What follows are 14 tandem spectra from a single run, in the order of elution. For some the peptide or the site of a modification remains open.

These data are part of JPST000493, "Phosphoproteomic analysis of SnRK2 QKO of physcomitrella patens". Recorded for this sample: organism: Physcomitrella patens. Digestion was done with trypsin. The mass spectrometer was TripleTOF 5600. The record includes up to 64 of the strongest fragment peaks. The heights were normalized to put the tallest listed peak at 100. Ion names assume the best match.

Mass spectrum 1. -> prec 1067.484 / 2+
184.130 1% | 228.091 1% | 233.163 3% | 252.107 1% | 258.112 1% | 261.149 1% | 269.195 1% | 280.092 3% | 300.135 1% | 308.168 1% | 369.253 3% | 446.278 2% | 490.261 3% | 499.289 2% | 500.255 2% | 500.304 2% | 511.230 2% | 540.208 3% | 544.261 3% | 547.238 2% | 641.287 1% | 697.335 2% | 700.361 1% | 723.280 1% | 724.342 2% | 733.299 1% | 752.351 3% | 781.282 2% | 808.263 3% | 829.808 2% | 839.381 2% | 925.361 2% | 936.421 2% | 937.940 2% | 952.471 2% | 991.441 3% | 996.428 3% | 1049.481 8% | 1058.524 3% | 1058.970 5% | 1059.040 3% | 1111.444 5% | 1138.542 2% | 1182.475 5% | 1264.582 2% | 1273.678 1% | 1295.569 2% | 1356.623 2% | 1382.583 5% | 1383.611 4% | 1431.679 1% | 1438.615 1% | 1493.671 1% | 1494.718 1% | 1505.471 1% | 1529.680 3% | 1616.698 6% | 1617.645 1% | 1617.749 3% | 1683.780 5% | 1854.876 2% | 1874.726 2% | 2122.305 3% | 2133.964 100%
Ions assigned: 280.092: y2+ +M[Oxidation]N, 540.208: y4+ +PY, 996.428: y8+, 1111.444: y9+ +D, 1182.475: y10+ +A, 1295.569: y11+ +L, 1382.583: y12+ +S, 1529.680: y13+ +F, 1616.698: y14+ +S, 752.351: b7+, 839.381: b8+ +S, 952.471: b9+ +L, 1138.542: b11+ +AD, 1356.623: b13+ +AF, 1493.671: b14+ +H, 1854.876: b17+ +TPY, 500.255: b5-H2O+, 233.163: a2+, 1058.970: precursor-NH3++
Proposed peptides:
1. FIAGESFSLADAFHTPYM[Oxidation]N (confident)
Molecular formula: C98H136N22O30S

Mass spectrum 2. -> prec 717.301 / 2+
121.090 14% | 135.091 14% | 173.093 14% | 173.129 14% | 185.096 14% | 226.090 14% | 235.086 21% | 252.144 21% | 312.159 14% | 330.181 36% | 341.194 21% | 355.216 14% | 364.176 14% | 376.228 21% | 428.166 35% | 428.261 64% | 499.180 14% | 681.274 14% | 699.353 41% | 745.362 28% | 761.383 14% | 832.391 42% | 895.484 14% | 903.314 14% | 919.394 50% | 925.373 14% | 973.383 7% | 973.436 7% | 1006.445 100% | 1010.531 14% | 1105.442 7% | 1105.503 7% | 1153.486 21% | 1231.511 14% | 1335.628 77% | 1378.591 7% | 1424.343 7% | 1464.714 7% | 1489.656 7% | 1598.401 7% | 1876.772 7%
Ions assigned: 428.261: y4+, 745.362: y7+ +DSD, 832.391: y8+ +S, 919.394: y9+ +S, 1006.445: y10+ +S, 428.166: b3+ +S[Phospho]LF, 364.176: y7-H2O++, 330.181: b3-H3PO4+, 312.159: int DPV
Proposed peptides:
1. S[Phospho]LFSSSDSDPVGR (leaning)

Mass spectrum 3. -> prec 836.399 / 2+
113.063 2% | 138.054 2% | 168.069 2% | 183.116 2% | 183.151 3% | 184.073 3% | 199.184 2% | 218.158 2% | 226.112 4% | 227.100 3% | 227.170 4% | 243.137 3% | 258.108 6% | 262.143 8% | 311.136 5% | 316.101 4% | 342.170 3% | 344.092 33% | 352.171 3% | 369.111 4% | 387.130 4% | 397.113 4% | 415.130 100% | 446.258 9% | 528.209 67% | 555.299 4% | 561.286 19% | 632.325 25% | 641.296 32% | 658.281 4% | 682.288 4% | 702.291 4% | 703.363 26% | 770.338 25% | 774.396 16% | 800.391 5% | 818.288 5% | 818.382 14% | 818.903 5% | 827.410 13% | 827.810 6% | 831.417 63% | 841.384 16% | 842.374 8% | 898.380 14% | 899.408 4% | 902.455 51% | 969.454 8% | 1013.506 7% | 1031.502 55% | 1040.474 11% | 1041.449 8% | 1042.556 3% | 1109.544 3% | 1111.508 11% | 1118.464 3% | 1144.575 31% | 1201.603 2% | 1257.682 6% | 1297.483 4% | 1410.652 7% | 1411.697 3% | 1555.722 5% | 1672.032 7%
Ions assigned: 262.143: y2+ +DK, 446.258: y4+ +AL, 561.286: y5+ +D, 632.325: y6+ +A, 703.363: y7+ +A, 774.396: y8+ +A, 831.417: y9+ +G, 902.455: y10+ +A, 1031.502: y11+ +E, 1144.575: y12+ +L, 1257.682: y13+ +L, 344.092: b3+ +C[Pyro-carbamidomethyl]AE, 415.130: b4+ +A, 528.209: b5+ +L, 641.296: b6+ +L, 770.338: b7+ +E, 841.384: b8+ +A, 898.380: b9+ +G, 1040.474: b11+ +AA, 1111.508: b12+ +A, 1410.652: b15+ +DAL, 1013.506: y11-H2O+, 397.113: b4-H2O+, 316.101: a3+, 387.130: a4+, 258.108: int EAG
Proposed peptides:
1. C[Pyro-carbamidomethyl]AEALLEAGAAADALDK (leaning)

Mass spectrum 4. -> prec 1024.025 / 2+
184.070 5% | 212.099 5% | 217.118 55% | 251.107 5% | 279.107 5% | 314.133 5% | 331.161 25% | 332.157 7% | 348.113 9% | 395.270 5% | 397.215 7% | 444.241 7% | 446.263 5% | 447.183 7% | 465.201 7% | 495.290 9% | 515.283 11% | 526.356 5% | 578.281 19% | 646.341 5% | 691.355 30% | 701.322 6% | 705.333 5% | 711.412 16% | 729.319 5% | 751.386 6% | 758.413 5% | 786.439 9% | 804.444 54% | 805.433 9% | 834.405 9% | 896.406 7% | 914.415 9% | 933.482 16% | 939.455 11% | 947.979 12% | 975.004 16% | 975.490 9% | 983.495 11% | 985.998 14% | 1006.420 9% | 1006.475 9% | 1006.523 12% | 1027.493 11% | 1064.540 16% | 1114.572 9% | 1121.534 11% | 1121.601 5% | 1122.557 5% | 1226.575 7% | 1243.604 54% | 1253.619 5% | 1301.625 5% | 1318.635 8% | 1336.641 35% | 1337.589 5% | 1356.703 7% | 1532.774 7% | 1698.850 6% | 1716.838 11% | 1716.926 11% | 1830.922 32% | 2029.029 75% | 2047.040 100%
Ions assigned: 217.118: y2+ +PT, 331.161: y3+ +N, 444.241: y4+ +L, 515.283: y5+ +A, 711.412: y7+ +PV, 1114.572: y11+, 1243.604: y12+ +E, 1356.703: y13+ +I, 465.201: b4+, 578.281: b5+ +I, 691.355: b6+ +L, 804.444: b7+ +I, 933.482: b8+ +E, 1064.540: b9+ +M, 1121.534: b10+ +G, 1336.641: b12+ +NT, 1532.774: b14+ +PV, 1830.922: b17+ +ALN, 314.133: y3-NH3+, 1226.575: y12-NH3+, 348.113: b3-H2O+, 447.183: b4-H2O+, 786.439: b7-H2O+, 1318.635: b12-H2O+, 1698.850: b16-H2O+, 251.107: a2+, 2047.040: precursor+, 495.290: int PVALN
Proposed peptides:
1. DYSVILIEMGNTPVALNPT (confident)
Molecular formula: C91H147N21O30S

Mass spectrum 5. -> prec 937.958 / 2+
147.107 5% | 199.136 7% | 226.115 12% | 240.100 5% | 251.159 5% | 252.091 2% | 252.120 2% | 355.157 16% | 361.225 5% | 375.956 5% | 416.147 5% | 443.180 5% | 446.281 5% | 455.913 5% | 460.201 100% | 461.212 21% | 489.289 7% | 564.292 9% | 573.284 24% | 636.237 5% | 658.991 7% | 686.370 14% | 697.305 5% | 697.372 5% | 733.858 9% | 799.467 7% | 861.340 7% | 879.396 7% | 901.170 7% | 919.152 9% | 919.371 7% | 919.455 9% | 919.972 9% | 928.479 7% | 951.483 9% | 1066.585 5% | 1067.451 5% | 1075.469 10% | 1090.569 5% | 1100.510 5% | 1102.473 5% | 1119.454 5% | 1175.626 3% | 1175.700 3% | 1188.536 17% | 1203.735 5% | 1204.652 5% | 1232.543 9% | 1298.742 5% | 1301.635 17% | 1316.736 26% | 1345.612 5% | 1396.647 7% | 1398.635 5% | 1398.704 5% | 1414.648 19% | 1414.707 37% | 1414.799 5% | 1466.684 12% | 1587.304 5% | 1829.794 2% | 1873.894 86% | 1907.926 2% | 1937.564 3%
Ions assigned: 460.201: y4+, 573.284: y5+ +L, 686.370: y6+ +L, 799.467: y7+ +I, 1075.469: b9+, 1188.536: b10+ +I, 1301.635: b11+ +L, 1414.707: b12+ +L, 443.180: y4-NH3+, 564.292: b5-H3PO4+, 1090.569: b10-H3PO4+, 1316.736: b12-H3PO4+, 1873.894: precursor+
Proposed peptides:
1. HLPS[Phospho]FGNLEILLPQES at M+1 (fairly confident)
Molecular formula: C82H129N20O28P

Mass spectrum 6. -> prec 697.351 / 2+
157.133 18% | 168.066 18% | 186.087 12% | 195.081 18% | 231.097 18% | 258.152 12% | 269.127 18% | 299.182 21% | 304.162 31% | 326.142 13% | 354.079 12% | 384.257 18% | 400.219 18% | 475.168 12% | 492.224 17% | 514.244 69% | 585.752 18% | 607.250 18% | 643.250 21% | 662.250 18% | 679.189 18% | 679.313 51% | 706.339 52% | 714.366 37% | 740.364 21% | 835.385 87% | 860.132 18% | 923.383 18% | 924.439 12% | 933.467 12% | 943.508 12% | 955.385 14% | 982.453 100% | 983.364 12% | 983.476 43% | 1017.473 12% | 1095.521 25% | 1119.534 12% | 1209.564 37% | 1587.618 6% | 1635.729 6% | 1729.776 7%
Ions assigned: 706.339: y6+, 835.385: y7+ +E, 982.453: y8+ +F, 1095.521: y9+ +L, 1209.564: y10+ +N, 258.152: y2-H2O+, 157.133: a2+
Proposed peptides:
1. LANLFEVDESTR (fairly confident)
Molecular formula: C60H96N16O22

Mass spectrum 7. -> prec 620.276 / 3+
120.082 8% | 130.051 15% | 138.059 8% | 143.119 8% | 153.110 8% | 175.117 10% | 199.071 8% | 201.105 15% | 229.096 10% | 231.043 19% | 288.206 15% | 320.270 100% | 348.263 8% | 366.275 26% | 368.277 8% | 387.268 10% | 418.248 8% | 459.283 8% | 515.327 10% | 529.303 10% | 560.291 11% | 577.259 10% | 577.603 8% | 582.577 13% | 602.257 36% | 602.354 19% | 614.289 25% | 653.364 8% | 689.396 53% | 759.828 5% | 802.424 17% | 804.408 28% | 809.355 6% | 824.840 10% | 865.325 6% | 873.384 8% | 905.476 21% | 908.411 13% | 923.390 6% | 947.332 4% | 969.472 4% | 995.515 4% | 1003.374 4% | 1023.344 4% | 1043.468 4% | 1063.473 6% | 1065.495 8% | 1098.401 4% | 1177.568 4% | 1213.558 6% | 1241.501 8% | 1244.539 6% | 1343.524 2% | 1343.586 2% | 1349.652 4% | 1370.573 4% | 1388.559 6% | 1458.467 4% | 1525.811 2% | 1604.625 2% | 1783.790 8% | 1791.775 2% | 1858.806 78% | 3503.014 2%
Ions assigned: 175.117: y1+ +R, 288.206: y2+ +L, 387.268: y3+ +V, 515.327: y4+ +Q, 602.354: y5+ +S, 689.396: y6+ +S, 804.408: y7+ +D, 905.476: y8+ +T, 1370.573: y10+ +GC[Glutathione], 824.840: y12++ +MF, 873.384: y13++ +P, 582.577: y13+++, 1858.806: precursor+, 120.082: imm(F)
Proposed peptides:
1. LPMFGC[Glutathione]TDSSQVLR (leaning)

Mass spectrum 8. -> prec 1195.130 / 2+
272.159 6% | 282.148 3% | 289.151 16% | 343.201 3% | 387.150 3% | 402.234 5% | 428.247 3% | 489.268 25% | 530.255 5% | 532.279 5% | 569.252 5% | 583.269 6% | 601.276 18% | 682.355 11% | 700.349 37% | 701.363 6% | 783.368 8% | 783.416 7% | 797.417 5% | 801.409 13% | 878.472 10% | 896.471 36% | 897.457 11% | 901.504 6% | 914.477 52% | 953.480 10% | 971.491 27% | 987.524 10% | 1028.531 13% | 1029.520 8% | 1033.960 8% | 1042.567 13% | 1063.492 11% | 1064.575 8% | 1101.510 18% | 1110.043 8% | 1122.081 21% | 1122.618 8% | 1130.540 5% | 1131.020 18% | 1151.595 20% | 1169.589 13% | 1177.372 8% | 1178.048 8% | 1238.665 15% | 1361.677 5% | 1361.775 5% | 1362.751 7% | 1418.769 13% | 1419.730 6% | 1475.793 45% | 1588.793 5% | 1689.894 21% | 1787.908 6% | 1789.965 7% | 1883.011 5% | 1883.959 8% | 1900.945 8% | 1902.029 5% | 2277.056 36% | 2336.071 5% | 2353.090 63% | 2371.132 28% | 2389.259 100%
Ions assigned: 289.151: y3+ +AAQ, 402.234: y4+ +I, 489.268: y5+ +S, 901.504: y9+, 1064.575: y10+ +Y, 1151.595: y11+ +S, 1418.769: y14+ +GPI, 1475.793: y15+ +G, 1689.894: y17+ +TL, 530.255: b5+, 601.276: b6+ +A, 700.349: b7+ +V, 801.409: b8+ +T, 914.477: b9+ +L, 971.491: b10+ +G, 1028.531: b11+ +G, 1238.665: b13+ +PI, 1787.908: b18+, 583.269: b6-H2O+, 896.471: b9-H2O+, 953.480: b10-H2O+, 1883.011: b19-H2O+, 2389.259: precursor+, 272.159: int AVT, 343.201: int AAVT, 387.150: int DEAA, 532.279: int PISYA
Proposed peptides:
1. TIDEAAVTLGGPISYADLISIAAQ (confident)
Molecular formula: C106H173N25O37

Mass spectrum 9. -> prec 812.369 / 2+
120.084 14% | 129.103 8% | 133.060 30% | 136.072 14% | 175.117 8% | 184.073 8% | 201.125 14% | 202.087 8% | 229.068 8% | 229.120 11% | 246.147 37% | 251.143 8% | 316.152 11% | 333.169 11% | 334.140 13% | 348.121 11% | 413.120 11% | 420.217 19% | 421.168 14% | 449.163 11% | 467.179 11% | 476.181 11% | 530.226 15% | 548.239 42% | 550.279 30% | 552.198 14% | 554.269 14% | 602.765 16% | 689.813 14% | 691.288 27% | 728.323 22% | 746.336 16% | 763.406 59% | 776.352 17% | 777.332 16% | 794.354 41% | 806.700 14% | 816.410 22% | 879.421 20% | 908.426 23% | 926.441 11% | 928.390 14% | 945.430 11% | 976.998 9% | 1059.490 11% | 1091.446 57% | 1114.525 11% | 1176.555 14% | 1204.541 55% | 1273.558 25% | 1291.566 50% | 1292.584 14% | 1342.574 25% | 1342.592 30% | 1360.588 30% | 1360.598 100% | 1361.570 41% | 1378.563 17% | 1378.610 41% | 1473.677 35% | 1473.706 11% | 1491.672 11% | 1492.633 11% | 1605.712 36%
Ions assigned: 133.060: y1+ +N, 246.147: y2+ +L, 420.217: y4+ +SS, 467.179: b4+, 1091.446: b9+, 1204.541: b10+ +L, 602.765: b10++, 1291.566: b11+ +S, 1378.610: b12+ +S, 689.813: b12++, 1491.672: b13+ +L, 746.336: b13++, 229.120: y2-NH3+, 316.152: y3-NH3+, 928.390: y8-NH3+, 348.121: b3-H2O+, 449.163: b4-H2O+, 548.239: b5-H2O+, 1273.558: b11-H2O+, 1360.588: b12-H2O+, 1473.677: b13-H2O+, 476.181: int C[Carbamidomethyl]DLS
Proposed peptides:
1. DSYTVIHC[Carbamidomethyl]DLSSLN (fairly confident)
Molecular formula: C68H106N18O26S

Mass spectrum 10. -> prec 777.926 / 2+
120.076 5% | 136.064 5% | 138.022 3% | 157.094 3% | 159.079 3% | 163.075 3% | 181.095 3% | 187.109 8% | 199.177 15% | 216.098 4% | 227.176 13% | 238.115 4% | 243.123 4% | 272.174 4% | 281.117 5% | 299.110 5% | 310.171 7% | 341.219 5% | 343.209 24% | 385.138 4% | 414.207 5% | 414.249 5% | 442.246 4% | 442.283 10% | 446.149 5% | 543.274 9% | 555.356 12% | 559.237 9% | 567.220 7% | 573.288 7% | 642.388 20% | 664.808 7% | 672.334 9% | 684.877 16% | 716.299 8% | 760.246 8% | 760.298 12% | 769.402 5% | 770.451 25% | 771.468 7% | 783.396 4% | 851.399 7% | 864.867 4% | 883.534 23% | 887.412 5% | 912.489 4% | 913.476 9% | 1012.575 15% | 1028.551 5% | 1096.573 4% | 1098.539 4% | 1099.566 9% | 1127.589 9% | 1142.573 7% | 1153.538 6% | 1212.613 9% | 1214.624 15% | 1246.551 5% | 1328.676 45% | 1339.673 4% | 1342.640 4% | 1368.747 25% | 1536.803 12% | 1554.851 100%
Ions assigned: 187.109: y2+ +PA, 343.209: y3+ +R, 442.283: y4+ +V, 555.356: y5+ +I, 642.388: y6+ +S, 770.451: y7+ +Q, 883.534: y8+ +I, 1012.575: y9+ +E, 1127.589: y10+ +D, 1214.624: y11+ +S, 1328.676: y12+ +N, 227.176: b2+ +II, 341.219: b3+ +N, 543.274: b5+ +SD, 913.476: b8+ +EIQ, 1368.747: b12+, 684.877: b12++, 1096.573: b10-NH3+, 199.177: a2+, 769.402: precursor-NH3++, 1554.851: precursor+, 216.098: int QS, 446.149: int NSDE
Proposed peptides:
1. IINSDEIQSIVRPA (confident)
Molecular formula: C67H115N19O23

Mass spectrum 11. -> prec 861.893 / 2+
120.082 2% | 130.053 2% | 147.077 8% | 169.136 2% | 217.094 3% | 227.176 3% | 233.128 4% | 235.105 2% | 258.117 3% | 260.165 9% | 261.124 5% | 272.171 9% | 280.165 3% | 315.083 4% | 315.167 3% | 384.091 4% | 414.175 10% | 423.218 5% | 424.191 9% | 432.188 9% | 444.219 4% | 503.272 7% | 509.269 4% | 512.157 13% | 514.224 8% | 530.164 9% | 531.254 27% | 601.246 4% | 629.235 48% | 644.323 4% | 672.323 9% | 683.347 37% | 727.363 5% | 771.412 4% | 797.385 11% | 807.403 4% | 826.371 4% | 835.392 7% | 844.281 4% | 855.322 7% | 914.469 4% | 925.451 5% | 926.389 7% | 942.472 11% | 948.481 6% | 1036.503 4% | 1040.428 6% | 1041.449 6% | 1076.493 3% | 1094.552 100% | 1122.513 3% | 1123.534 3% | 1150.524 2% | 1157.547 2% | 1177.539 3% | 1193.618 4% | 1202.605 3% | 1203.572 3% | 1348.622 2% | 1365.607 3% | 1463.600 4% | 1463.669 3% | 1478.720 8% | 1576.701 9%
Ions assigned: 147.077: y1+ +Q, 260.165: y2+ +I, 423.218: y3+ +Y, 683.347: y5+ +PY, 797.385: y6+ +N, 1094.552: y9+ +PVT, 1193.618: y10+ +V, 530.164: b4+, 629.235: b5+ +V, 926.389: b8+ +PVT, 1040.428: b9+ +N, 1463.600: b12+ +PYY, 1576.701: b13+ +I, 217.094: b2-H3PO4+, 384.091: b3-H2O+, 432.188: b4-H3PO4+, 512.157: b4-H2O+, 531.254: b5-H3PO4+, 727.363: b7-H3PO4+, 942.472: b9-H3PO4+, 1202.605: b11-H3PO4+, 1478.720: b13-H3PO4+, 233.128: int PY-CO, 261.124: int PY, 315.167: int SQV, 509.269: int PVTNP, 120.082: imm(F)
Proposed peptides:
1. S[Phospho]FSQVPVTNPYYIQ (tentative)
2. SFS[Phospho]QVPVTNPYYIQ (doubtful)

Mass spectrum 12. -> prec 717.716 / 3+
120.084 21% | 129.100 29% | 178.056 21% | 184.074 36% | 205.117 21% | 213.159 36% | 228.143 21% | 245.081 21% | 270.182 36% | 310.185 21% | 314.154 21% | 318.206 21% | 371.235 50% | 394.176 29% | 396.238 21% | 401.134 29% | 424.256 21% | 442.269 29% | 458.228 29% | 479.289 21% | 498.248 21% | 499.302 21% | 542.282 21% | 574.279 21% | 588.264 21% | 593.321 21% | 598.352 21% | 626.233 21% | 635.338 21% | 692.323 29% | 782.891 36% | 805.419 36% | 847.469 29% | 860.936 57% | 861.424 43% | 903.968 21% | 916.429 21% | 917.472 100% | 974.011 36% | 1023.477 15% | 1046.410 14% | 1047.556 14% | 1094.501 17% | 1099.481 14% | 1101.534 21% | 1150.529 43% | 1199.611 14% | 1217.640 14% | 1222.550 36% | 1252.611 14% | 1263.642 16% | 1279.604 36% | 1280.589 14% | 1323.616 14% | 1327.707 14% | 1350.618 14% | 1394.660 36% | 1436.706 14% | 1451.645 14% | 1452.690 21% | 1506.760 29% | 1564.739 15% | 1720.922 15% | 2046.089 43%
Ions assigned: 205.117: y2+ +VS, 318.206: y3+ +I, 1047.556: y21++, 270.182: b3+ +GVI, 371.235: b4+ +T, 442.269: b5+ +A, 916.429: b9+, 1199.611: b12+ +LAV, 860.936: b18++, 917.472: b19++ +I, 974.011: b20++ +I, 2046.089: b21+ +V, 424.256: b5-H2O+, 129.100: a2+
Proposed peptides:
1. GVITAEDTELAVQHGAAGIIVS (fairly confident)
Molecular formula: C93H155N25O33

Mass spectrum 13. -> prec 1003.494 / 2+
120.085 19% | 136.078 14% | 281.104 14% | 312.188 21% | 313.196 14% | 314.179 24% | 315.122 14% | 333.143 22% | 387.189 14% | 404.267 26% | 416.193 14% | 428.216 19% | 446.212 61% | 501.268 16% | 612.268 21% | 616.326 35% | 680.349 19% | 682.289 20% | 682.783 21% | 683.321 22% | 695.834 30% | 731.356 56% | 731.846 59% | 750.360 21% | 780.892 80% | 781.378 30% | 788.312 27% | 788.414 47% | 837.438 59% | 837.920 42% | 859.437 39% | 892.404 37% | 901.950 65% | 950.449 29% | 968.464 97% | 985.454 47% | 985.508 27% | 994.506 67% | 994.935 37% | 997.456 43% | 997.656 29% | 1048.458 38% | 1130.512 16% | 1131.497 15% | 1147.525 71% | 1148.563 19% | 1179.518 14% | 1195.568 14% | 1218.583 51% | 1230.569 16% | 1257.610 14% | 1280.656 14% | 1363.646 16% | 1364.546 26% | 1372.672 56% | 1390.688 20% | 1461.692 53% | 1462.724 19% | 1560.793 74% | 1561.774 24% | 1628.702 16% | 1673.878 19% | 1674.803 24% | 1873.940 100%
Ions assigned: 333.143: y3+ +EAN, 616.326: y6+ +AVL, 788.414: y8+ +TA, 859.437: y9+ +A, 1048.458: b11+, 1147.525: b12+ +V, 1218.583: b13+ +A, 1461.692: b16+ +TAA, 1560.793: b17+ +V, 1673.878: b18+ +L, 1873.940: b20+ +EA, 428.216: y4-H2O+, 1130.512: b12-NH3+, 1372.672: b15-H2O+, 994.506: precursor-H2O++
Proposed peptides:
1. TASEGGFVNNAVATAAVLEAN (fairly confident)
Molecular formula: C85H136N24O32

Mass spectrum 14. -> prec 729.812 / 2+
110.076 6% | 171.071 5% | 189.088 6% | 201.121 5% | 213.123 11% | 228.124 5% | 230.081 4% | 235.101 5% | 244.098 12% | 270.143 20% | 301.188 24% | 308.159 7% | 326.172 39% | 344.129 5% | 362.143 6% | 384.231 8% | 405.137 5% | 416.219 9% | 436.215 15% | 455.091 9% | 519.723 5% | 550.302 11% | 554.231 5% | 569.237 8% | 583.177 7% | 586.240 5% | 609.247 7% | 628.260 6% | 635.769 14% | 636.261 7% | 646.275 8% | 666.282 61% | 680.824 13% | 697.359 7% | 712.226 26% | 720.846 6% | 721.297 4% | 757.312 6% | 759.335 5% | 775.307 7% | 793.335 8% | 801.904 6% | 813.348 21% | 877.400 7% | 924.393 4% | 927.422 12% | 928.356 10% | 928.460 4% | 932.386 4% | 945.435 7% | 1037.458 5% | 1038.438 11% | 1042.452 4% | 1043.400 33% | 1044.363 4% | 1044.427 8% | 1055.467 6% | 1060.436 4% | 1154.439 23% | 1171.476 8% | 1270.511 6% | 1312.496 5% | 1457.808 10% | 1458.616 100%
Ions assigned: 301.188: y3+ +PGK, 569.237: y5+ +ST[Phospho], 666.282: y6+ +P, 813.348: y7+ +F, 1043.400: y9+ +DD, 1171.476: y10+ +Q, 586.240: y10++, 1270.511: y11+ +V, 635.769: y11++, 189.088: b2+ +ST, 416.219: b4+ +VQ, 646.275: b6+ +DD, 793.335: b7+ +F, 1312.496: b12+, 384.231: y4-H3PO4+, 945.435: y9-H3PO4+, 1154.439: y10-NH3+, 270.143: b3-H2O+, 628.260: b6-H2O+, 680.824: precursor-H3PO4++, 721.297: precursor-NH3++, 1458.616: precursor+
Proposed peptides:
1. STVQDDFPST[Phospho]PGK (fairly confident)
2. STVQDDFPS[Phospho]TPGK (doubtful)
Molecular formula: C59H92N15O26P